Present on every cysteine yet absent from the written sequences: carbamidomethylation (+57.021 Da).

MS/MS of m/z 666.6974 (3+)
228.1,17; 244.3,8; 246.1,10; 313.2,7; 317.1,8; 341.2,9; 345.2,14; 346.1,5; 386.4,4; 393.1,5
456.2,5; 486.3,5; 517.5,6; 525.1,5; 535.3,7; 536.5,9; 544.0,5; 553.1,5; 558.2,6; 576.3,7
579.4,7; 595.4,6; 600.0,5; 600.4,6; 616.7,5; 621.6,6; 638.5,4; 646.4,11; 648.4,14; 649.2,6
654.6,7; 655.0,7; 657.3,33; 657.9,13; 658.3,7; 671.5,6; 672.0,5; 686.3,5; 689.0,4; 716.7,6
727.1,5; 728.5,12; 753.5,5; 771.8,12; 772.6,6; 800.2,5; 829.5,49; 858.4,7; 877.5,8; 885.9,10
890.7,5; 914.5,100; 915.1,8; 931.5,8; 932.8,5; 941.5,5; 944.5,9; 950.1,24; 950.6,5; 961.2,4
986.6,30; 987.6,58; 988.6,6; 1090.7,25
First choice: VAGLDSLSEVAALTPVRGDK (very high, 99%)
Mods: none; Monoisotopic mass: 1997.0793 Da; Matched intensity: 35%; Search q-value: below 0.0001; Protein: Uncharacterized protein (AB1Y20_015461, A0AB34K1H4); Taxon: Prymnesium parvum
What each peak is:
228.1 → b3
341.2 → b4
456.2 → b5
671.5 → y6
672.0 → y13++
728.5 → y14++
771.8 → y15++
829.5 → y16++
885.9 → y17++
914.5 → y18++
950.1 → y19++

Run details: The biological material was derived from Prymnesium parvum. Sample details: strain: 12B1; material: lyophilized cell pellet; extract: tryptic peptides (urea/SDS lysate). Proteolytic enzyme: trypsin. The mass spectrometer used was Orbitrap Fusion, with CID as the fragmentation method. The fragment scans are low resolution (about ±0.5 m/z).